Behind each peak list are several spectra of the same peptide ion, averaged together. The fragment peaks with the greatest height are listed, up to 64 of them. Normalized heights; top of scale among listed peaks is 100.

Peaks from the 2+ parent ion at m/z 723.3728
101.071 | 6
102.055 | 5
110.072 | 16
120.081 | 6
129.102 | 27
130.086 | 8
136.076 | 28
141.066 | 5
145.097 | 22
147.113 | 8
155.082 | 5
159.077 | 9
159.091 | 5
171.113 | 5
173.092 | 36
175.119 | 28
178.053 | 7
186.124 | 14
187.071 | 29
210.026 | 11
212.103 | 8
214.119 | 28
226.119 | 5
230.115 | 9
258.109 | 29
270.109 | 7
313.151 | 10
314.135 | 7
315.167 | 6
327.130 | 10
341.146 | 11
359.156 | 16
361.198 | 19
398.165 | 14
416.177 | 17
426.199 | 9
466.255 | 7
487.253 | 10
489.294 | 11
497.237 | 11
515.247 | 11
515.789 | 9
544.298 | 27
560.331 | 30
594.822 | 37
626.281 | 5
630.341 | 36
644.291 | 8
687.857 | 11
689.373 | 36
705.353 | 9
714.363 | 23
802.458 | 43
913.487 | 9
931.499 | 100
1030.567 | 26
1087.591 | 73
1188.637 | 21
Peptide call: ADATGVELEAKWR, 99%
PTMs: none; Formula: C63H100N18O21; Intensity explained: 77%; Backbone bonds with an ion: 12 of 12; Order not fixed by the main ion series: none
Annotation: 102.055 E immonium; 145.097 internal AT-CO; 155.082 internal AT-H2O; 159.077 a2; 159.091 W immonium; 173.092 internal AT; 175.119 y1; 187.071 b2; 230.115 a3; 258.109 b3; 341.146 b4-H2O; 359.156 b4; 361.198 y2; 398.165 b5-H2O; 416.177 b5; 466.255 y7^2; 487.253 a6; 489.294 y3; 497.237 b6-H2O; 515.247 b6; 515.789 y8^2; 544.298 y9^2; 560.331 y4; 594.822 y10^2; 626.281 b7-H2O; 630.341 y11^2; 644.291 b7; 687.857 y12^2; 689.373 y5; 714.363 parent-H2O^2; 802.458 y6; 913.487 y7-H2O; 931.499 y7; 1030.567 y8; 1087.591 y9; 1188.637 y10

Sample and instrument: Taxonomy: Escherichia coli. Which fragmentation method? HCD.